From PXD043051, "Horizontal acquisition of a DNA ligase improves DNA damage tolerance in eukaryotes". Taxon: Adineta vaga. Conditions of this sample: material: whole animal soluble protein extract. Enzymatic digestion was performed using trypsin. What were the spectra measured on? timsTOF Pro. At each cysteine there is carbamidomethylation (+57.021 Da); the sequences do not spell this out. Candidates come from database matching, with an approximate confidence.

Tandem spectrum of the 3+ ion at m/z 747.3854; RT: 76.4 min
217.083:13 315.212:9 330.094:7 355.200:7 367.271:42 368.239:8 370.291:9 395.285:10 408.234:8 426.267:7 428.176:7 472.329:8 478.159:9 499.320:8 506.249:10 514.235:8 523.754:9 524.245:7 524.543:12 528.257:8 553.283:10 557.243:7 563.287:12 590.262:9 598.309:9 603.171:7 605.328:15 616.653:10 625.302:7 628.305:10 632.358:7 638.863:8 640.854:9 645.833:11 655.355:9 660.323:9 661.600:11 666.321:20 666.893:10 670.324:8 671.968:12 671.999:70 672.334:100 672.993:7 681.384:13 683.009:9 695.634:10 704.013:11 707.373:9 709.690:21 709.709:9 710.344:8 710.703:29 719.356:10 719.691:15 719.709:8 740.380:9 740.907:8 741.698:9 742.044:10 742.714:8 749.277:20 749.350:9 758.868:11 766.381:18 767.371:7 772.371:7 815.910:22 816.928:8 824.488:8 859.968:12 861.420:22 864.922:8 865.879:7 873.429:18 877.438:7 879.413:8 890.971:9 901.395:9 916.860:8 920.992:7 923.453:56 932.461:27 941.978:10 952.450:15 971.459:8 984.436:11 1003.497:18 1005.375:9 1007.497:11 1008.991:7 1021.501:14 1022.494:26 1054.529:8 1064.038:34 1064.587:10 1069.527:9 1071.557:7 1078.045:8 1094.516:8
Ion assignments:
ion	m/z
y4	472.33
y5	632.36
y7	861.42
y8	932.46
y9	1003.50
y13++	758.87
y16++	923.45
y18++	1007.50
y18+++	672.00
y19++	1064.04
y19+++	709.69
y18+++ M+1	672.33
Matches:
#1 ILS[-18.0106]VTDLVYNHAANDCALLR - 0.35
#2 another sequence or form - 0.65